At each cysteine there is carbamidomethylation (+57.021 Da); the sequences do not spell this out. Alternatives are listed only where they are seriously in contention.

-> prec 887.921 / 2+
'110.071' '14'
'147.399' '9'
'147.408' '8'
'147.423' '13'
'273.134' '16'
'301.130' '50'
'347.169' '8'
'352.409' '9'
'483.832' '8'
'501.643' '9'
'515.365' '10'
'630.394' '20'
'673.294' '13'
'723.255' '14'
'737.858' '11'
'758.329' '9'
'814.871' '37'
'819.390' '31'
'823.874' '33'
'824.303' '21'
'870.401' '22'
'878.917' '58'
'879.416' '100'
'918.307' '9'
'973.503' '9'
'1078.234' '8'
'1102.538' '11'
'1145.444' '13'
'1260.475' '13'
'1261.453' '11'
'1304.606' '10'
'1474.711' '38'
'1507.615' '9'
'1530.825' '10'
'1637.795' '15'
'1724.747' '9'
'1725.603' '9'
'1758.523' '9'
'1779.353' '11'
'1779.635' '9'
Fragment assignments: 515.37 is y4, 630.39 is y5, 973.50 is y8, 1102.54 is y9, 1304.61 is y11, 1474.71 is y13, 737.86 is y13^2+, 1637.80 is y14, 819.39 is y14^2+, 301.13 is b2, 673.29 is b6, 1145.44 is b10, 1260.48 is b11, 758.33 is b13^2+, 814.87 is b14^2+, 273.13 is a2, 878.92 is precursor-H2O^2+, 879.42 is precursor-NH3^2+, 110.07 is immonium H
Rank 1: HYGLSDENNDDRVLK
Probability: 99%
Calculated monoisotopic mass: 1773.8282 Da
Matched intensity: 66%
Bond coverage: 9 of 14
Observed mass: 1773.827 Da
Order not shown by the fragments: G3-L4, S5-D6, N8-D10, R12-V13

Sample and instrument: Recorded for this sample: run type: standard. Peptide fragmentation: HCD. Sample: chemically synthesised peptides.